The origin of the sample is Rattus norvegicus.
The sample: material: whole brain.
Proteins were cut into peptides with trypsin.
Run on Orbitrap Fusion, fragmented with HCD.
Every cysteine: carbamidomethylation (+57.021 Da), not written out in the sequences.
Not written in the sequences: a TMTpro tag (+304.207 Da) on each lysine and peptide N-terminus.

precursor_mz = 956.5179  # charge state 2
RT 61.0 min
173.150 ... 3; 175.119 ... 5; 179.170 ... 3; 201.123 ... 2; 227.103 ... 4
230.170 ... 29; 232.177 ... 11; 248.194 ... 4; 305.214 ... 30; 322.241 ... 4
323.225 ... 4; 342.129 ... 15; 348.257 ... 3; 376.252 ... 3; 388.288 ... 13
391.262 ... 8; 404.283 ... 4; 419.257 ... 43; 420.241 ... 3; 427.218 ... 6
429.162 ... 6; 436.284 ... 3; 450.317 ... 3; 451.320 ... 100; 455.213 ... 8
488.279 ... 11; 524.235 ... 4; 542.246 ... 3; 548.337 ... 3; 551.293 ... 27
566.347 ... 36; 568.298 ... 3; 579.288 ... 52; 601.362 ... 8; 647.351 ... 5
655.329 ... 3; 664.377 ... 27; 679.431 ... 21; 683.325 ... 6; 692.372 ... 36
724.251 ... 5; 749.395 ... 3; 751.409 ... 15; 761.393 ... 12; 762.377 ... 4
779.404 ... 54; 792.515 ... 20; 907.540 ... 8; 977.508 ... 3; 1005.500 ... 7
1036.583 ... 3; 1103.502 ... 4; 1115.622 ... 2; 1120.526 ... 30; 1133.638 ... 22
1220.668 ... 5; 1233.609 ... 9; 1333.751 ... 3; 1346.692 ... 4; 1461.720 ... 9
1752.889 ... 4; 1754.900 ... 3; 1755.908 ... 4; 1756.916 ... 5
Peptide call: NCLSPEDIIDK (99%)
Modified residues: only the fixed ones; Chemical formula: C70[13C]14H140N16[15N]4O27S; Mass error: -2.9 ppm; Share of listed intensity explained: 81%; Cleavages seen: 10 of 10; Organism: Rattus norvegicus; Order not shown by the fragments: none
Peak identities: 201.123 -> int. LS; 227.103 -> int. PE; 305.214 -> cleaved tag; 342.129 -> int. PED; 391.262 -> a1; 419.257 -> b1; 427.218 -> int. LSPE; 429.162 -> int. SPED; 451.320 -> y1; 455.213 -> int. PEDI; 548.337 -> y2-18; 551.293 -> a2; 566.347 -> y2; 568.298 -> int. PEDII; 579.288 -> b2; 664.377 -> a3; 679.431 -> y3; 683.325 -> int. PEDIID; 692.372 -> b3; 751.409 -> a4; 761.393 -> b4-18; 762.377 -> b4-17; 779.404 -> b4; 792.515 -> y4; 907.540 -> y5; 977.508 -> a6; 1005.500 -> b6; 1036.583 -> y6; 1103.502 -> b7-17; 1115.622 -> y7-18; 1120.526 -> b7; 1133.638 -> y7; 1220.668 -> y8; 1233.609 -> b8; 1333.751 -> y9; 1346.692 -> b9; 1461.720 -> b10